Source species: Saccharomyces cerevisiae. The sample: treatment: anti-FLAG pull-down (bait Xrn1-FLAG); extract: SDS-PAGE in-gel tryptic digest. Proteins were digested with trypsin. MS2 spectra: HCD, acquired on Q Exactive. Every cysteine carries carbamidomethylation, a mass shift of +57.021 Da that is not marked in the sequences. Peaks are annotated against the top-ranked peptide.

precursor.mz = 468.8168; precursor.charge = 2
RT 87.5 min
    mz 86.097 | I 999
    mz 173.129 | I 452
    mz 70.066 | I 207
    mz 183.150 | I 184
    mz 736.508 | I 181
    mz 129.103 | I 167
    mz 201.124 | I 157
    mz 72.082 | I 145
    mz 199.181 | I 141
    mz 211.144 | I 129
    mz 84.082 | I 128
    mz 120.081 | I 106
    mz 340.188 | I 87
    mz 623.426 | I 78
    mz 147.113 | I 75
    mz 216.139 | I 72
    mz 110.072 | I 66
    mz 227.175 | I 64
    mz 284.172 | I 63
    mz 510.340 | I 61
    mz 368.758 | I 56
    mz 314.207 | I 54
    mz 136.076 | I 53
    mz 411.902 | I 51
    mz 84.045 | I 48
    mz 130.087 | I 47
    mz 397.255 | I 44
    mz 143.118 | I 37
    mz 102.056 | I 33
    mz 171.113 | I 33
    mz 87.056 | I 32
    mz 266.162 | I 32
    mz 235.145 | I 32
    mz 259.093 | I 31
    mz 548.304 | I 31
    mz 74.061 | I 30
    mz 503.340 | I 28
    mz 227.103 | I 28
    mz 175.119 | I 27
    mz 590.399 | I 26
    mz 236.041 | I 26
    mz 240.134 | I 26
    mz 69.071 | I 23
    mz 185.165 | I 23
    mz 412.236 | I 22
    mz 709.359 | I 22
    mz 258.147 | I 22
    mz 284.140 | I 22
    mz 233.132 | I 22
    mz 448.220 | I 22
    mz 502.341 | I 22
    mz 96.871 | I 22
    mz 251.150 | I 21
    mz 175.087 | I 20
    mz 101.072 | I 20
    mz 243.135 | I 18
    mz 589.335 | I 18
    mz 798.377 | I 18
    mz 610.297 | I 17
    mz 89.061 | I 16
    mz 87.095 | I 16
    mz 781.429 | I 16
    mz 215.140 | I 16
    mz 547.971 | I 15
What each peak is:
  147.113 y1 +K
  284.172 y2 +H
  397.255 y3 +L
  510.340 y4 +I
  623.426 y5 +L
  736.508 y6 +L
  368.758 y6²⁺
  201.124 b2 +SI
  314.207 b3 +L
  129.103 y1-H2O
  130.087 y1-NH3
  266.162 y2-H2O
  173.129 a2
  199.181 int IL-CO
  227.175 int IL
  251.150 int LH
  84.082 K-NH3 immonium
  86.097 L/I immonium
  110.072 H immonium
Sequence: SILLILHK
Probability: 0.99
PTMs: none; Chemical formula: C45H81N11O10; Monoisotopic mass: 935.6168 Da; Precursor mass error: +2.4 ppm; Explained intensity: 60%; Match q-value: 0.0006; Order not fixed by the main ion series: S1-I2